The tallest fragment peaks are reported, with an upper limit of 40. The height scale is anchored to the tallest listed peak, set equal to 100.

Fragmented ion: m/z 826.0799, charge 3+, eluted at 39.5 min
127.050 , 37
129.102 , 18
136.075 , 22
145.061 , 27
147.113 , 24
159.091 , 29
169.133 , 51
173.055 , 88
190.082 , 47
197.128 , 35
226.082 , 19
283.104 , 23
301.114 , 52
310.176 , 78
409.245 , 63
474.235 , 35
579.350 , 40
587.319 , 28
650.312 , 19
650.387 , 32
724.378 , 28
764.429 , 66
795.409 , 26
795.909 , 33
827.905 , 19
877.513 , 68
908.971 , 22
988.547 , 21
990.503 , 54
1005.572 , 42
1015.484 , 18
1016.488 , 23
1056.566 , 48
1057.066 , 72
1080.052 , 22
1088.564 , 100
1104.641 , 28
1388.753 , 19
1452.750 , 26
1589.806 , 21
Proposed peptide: GDQPVYNIHNSM[+15.9949]VQLNAGIVYK, 98%
Modified residues: oxidation on M12; Formula: C109H170N30O34S; Calculated mass: 2475.2216 Da; Mass error: -1.5 ppm; Backbone bonds with an ion: 15 of 21; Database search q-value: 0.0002; Precursor neutral mass: 2475.218 Da
Matched peaks:
127.050 , 37 <unassigned>
129.102 , 18 <y1-H2O>
136.075 , 22 <imm. Y>
145.061 , 27 <a2>
147.113 , 24 <y1>
159.091 , 29 <unassigned>
169.133 , 51 <int(PV-CO)>
173.055 , 88 <b2>
190.082 , 47 <unassigned>
197.128 , 35 <int(PV)>
226.082 , 19 <unassigned>
283.104 , 23 <b3-H2O>
301.114 , 52 <b3>
310.176 , 78 <y2>
409.245 , 63 <y3>
474.235 , 35 <int(PVYN)>
579.350 , 40 <y5>
587.319 , 28 <int(PVYNI)>
650.312 , 19 <unassigned>
650.387 , 32 <y6>
724.378 , 28 <int(PVYNIH)>
764.429 , 66 <y7>
795.409 , 26 <y14++>
795.909 , 33 <y14++ iso1>
827.905 , 19 <unassigned>
877.513 , 68 <y8>
908.971 , 22 <y16++>
988.547 , 21 <y9-NH3>
990.503 , 54 <y17++>
1005.572 , 42 <y9>
1015.484 , 18 <unassigned>
1016.488 , 23 <unassigned>
1056.566 , 48 <y19-CH4SO++>
1057.066 , 72 <y19-CH4SO++ iso1>
1080.052 , 22 <y19-NH3++>
1088.564 , 100 <y19++>
1104.641 , 28 <y10>
1388.753 , 19 <y13-CH4SO>
1452.750 , 26 <y13>
1589.806 , 21 <y14>

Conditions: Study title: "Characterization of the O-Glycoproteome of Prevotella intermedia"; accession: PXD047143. The origin of the sample is Prevotella intermedia ATCC 25611 = DSM 20706. Recorded for this sample: strain: ATCC 25611. Digestion was done with trypsin. The experiment used Orbitrap Fusion Lumos as its mass spectrometer.